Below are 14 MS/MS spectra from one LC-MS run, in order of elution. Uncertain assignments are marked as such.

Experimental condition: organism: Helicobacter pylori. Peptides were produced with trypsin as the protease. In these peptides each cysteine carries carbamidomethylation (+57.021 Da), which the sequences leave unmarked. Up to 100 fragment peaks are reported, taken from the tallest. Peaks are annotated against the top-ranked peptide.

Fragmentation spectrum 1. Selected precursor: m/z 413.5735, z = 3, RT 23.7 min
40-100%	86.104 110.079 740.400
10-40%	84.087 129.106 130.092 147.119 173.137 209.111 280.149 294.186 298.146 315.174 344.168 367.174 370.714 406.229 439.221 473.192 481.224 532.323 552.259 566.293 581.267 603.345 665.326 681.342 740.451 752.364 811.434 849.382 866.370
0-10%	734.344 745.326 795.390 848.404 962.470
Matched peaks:
- y6, 603.345
- y7, 740.400
- y8, 811.434
- y8^2+, 406.229
- b10-NH3, 962.470
Rank 1: INSLAHASNAIK, 0.90
Measured neutral mass: 1237.699 Da

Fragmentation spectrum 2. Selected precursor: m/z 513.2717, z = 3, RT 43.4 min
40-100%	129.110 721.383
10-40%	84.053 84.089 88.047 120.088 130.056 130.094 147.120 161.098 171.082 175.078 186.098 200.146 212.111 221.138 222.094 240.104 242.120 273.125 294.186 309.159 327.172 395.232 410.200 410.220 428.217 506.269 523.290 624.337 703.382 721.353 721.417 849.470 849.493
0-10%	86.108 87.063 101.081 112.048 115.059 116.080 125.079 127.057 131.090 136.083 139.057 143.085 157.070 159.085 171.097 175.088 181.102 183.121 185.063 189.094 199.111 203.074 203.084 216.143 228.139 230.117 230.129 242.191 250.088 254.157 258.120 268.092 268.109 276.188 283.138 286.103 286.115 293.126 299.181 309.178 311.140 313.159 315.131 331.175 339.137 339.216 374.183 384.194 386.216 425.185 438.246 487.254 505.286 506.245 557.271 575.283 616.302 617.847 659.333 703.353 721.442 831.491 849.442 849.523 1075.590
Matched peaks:
- y2, 294.186
- y3, 395.232
- y4, 523.290
- y5, 624.337
- y6, 721.383
- y7, 849.493
- y11^2+, 617.847
- y4-H2O, 505.286
- y4-NH3, 506.269
- y6-H2O, 703.382
- y7-H2O, 831.491
- b3-H2O, 286.103
- int(PTQT), 428.217
- int(PTQTF), 575.283
Rank 1: DSTSANLKPTQTFK, 0.99
Measured neutral mass: 1536.793 Da

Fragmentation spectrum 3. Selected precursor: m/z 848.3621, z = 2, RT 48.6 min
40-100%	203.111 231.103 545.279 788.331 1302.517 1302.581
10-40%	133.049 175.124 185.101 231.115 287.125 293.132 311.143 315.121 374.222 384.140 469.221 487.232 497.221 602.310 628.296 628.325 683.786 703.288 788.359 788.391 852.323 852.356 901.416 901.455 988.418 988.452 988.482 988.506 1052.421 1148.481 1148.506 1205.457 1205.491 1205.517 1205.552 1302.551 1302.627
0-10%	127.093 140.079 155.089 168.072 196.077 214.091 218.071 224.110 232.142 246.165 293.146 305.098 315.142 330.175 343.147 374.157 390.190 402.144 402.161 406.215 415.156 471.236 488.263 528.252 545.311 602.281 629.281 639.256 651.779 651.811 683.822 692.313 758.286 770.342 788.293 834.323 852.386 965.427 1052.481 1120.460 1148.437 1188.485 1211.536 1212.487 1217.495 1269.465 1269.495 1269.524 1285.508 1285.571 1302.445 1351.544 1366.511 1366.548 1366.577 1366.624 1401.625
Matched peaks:
- y3, 374.222
- y4, 488.263
- y5, 545.279
- y6, 692.313
- y7, 852.356
- y8, 965.427
- y9, 1052.481
- y10, 1212.487
- y11, 1269.524
- y12, 1366.577
- y12^2+, 683.786
- b2, 231.103
- b3, 330.175
- y4-NH3, 471.236
- y5-NH3, 528.252
- y6-CH4SO, 628.325
- y10-CH4SO, 1148.506
- y11-CH4SO, 1205.517
- y12-CH4SO, 1302.581
Rank 1: TEVPGCSLCM[Oxidation]GNQAR, 0.90
Measured neutral mass: 1694.710 Da

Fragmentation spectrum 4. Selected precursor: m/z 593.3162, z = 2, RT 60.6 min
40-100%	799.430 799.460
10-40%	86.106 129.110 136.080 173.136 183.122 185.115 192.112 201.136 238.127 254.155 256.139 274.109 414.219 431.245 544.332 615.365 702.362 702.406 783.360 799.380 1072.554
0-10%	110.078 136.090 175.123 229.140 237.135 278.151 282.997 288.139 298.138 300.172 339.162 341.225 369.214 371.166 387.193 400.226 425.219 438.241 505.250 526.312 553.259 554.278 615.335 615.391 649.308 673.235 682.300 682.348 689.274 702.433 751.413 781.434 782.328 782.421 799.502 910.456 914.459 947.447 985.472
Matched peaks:
- y1, 175.123
- y4, 431.245
- y5, 544.332
- y6, 615.365
- y7, 702.406
- y8, 799.430
- y8^2+, 400.226
- y9, 914.459
- y11, 1072.554
- b4, 387.193
- y3-NH3, 300.172
- y4-NH3, 414.219
- y8-H2O, 781.434
- y8-NH3, 782.421
- b3-H2O, 254.155
- b6-H2O, 553.259
- int(SAD), 274.109
Rank 1: LSADPSAINAAR, 0.90
Measured neutral mass: 1184.618 Da

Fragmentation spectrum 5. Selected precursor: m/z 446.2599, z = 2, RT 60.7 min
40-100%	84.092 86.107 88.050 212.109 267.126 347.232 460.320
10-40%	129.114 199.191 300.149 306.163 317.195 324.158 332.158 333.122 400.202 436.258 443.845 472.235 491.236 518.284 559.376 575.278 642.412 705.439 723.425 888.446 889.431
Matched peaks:
- y3, 347.232
- y4, 460.320
- y5, 559.376
- b3, 333.122
Rank 1: NAM[Oxidation]VLSLK, 0.90
Measured neutral mass: 890.505 Da

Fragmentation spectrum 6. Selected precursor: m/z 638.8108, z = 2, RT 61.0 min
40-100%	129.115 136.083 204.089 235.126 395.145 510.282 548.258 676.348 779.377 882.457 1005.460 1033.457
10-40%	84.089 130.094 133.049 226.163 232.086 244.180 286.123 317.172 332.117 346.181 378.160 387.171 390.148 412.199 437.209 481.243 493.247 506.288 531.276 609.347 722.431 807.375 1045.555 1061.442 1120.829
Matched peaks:
- y4, 510.282
- y5, 609.347
- y6, 722.431
- y7, 882.457
- b3, 395.145
- y4-NH3, 493.247
- immonium R, 129.115
Rank 1: CAYCIVPHTR, 0.90
Measured neutral mass: 1275.607 Da

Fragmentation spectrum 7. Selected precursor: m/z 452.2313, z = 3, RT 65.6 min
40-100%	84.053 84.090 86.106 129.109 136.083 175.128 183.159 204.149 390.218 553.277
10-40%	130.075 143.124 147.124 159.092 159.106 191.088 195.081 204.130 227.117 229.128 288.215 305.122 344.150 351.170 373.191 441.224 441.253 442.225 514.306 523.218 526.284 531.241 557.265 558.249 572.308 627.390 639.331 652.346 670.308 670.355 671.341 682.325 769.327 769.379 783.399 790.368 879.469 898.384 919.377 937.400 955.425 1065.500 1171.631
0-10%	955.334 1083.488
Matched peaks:
- y2, 204.130
- y3, 390.218
- y4, 553.277
- y5, 682.325
- y7, 898.384
- y8, 955.425
- y3-NH3, 373.191
- y8-H2O, 937.400
- y9-H2O, 1065.500
- immonium W, 159.092
Rank 1: TGIKGESEYWGK, 0.99
Measured neutral mass: 1353.672 Da

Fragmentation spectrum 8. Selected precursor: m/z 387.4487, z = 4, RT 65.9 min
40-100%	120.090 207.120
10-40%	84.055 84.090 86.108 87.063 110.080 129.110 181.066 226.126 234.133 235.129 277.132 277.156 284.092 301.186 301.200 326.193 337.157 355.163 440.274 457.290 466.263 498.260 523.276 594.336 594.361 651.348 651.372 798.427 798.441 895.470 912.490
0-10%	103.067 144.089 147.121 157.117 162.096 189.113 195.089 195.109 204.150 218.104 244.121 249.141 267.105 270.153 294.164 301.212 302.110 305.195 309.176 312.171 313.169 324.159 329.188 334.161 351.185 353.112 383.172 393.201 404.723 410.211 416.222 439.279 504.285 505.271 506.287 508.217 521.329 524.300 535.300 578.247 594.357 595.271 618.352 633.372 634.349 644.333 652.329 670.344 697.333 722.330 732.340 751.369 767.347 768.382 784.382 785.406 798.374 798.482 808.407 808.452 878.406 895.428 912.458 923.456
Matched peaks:
- y3, 301.186
- y4, 457.290
- y5, 594.357
- y6, 651.372
- y6^2+, 326.193
- y7, 798.441
- y8, 912.490
- y9^2+, 506.287
- y4-H2O, 439.279
- y6-NH3, 634.349
- y8-NH3, 895.470
Rank 1: SFEDGVNFGHRPGK, 0.80; alternatively SFENGVNFGHRPGK selected as M+1, 0.10
Another sequence also explains some of the peaks.
Measured neutral mass: 1545.766 Da

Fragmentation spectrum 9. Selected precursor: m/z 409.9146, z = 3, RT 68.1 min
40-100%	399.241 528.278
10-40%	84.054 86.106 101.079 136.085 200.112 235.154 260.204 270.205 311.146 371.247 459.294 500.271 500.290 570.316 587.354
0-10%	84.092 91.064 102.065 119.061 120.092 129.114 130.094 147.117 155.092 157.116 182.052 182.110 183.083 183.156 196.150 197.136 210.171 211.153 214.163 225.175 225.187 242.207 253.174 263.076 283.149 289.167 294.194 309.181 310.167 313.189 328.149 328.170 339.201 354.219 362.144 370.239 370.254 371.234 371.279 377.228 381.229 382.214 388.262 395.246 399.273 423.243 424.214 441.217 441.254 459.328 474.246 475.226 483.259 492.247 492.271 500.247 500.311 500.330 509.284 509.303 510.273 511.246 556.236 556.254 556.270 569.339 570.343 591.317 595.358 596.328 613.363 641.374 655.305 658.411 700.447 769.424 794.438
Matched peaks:
- y1, 147.117
- y2, 260.204
- y3, 388.262
- y4, 459.294
- y5, 587.354
- y6, 700.447
- b3, 399.241
- b4, 528.278
- b5, 641.374
- b6, 769.424
- y5-NH3, 570.316
- b3-H2O, 381.229
- b3-NH3, 382.214
- b4-H2O, 510.273
- b4-NH3, 511.246
- a1, 129.114
- a3, 371.234
- a4, 500.290
- int(IQA), 313.189
- int(IQAQ), 441.254
Rank 1: RLEEIQAQLK, 0.99
Measured neutral mass: 1226.722 Da

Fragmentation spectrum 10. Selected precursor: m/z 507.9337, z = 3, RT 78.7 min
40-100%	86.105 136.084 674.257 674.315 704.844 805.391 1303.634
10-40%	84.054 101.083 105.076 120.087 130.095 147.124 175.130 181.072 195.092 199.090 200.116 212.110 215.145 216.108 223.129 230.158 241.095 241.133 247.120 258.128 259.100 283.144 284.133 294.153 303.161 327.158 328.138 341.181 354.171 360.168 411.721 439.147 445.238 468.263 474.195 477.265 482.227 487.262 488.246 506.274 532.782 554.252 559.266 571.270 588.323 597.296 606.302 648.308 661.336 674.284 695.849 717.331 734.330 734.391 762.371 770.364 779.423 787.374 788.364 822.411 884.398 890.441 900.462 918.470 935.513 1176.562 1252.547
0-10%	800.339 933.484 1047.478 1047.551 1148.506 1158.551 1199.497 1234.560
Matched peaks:
- y6, 822.411
- y6^2+, 411.721
- y7, 935.513
- y7^2+, 468.263
- y8^2+, 532.782
- y9^2+, 597.296
- y10^2+, 661.336
- y11^2+, 704.844
- y3-NH3, 477.265
- y4-NH3, 606.302
- y4-H2O^2+, 303.161
- y6-NH3, 805.391
- y7-NH3, 918.470
- y9-NH3, 1176.562
- y10-H2O, 1303.634
- y11-H2O^2+, 695.849
Rank 1: ISQEELAQEYRR, 0.99
Measured neutral mass: 1520.779 Da

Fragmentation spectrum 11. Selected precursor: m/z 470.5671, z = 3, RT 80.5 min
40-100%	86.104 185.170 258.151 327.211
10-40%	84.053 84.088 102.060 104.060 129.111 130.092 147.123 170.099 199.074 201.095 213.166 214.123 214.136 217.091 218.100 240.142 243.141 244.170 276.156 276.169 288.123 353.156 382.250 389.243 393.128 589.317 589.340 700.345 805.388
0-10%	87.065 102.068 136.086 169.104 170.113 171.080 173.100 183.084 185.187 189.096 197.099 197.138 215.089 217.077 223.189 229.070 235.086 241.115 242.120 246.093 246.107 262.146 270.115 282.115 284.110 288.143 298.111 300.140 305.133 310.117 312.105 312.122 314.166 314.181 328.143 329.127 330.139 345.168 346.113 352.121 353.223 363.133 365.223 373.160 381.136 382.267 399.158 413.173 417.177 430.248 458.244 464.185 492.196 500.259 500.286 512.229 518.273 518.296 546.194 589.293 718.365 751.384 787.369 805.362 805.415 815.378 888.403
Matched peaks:
- y2, 276.156
- y3, 389.243
- y4, 518.273
- y5, 589.317
- y6, 718.365
- y7, 805.388
- b4, 458.244
- y6-H2O, 700.345
- y7-H2O, 787.369
- a4, 430.248
Rank 1: IVNMM[Oxidation]SEAEIEK, 0.80; alternatively IVNM[Oxidation]MSEAEIEK, 0.10
The site of the modification is ambiguous.
Measured neutral mass: 1408.679 Da

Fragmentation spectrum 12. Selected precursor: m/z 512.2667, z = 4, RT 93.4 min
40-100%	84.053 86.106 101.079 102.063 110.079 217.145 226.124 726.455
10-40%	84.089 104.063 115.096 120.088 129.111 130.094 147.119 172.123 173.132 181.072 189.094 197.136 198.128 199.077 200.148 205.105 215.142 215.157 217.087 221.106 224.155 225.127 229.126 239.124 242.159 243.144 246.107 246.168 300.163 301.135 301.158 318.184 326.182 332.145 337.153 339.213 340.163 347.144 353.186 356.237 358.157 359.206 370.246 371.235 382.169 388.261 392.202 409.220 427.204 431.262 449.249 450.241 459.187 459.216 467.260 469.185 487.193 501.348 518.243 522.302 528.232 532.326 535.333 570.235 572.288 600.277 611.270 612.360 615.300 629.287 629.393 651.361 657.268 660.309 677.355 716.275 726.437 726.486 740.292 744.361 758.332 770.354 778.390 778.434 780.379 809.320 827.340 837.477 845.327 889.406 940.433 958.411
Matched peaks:
- y3, 388.261
- y4, 501.348
- y5, 629.393
- y6, 726.455
- b5, 600.277
- b8, 889.406
- y3-H2O, 370.246
- y3-NH3, 371.235
- y5-NH3, 612.360
- y7-NH3, 837.477
- b2-H2O, 225.127
- b7-H2O, 770.354
- b9-H2O, 958.411
- a2, 215.142
- a5, 572.288
Rank 1: IEGYHTSTSESQPQLQLK, 0.90
Measured neutral mass: 2045.038 Da

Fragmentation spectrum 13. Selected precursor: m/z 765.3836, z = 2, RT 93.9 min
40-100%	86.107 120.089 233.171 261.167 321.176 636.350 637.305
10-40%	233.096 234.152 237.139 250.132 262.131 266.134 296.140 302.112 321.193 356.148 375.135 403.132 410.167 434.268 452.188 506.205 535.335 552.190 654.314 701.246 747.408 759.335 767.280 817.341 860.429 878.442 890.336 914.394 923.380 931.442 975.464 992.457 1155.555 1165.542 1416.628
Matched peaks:
- y3, 321.176
- y4, 434.268
- y6, 636.350
- y8, 878.442
- y10, 1155.555
- y8-H2O, 860.429
- y9-NH3, 975.464
Rank 1: IFNYNNQTTISSK, 0.90
Measured neutral mass: 1528.753 Da

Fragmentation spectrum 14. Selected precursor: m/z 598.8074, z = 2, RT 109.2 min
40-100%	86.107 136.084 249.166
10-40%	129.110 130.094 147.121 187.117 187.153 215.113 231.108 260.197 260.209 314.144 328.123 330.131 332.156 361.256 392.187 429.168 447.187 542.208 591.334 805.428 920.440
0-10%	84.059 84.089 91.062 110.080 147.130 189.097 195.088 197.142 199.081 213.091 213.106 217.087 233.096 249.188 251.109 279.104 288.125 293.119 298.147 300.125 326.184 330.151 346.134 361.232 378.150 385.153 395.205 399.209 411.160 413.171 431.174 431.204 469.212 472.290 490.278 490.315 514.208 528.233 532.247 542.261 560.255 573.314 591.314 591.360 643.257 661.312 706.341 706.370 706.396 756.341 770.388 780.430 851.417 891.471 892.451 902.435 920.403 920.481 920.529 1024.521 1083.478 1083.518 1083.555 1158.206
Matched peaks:
- y2, 260.197
- y4, 490.278
- y5, 591.334
- y6, 706.370
- y7, 805.428
- y8, 920.440
- y9, 1083.518
- y9^2+, 542.261
- b3, 392.187
- y5-H2O, 573.314
- y8-H2O, 902.435
Rank 1: LYDVDTETLK, 0.90
Measured neutral mass: 1195.600 Da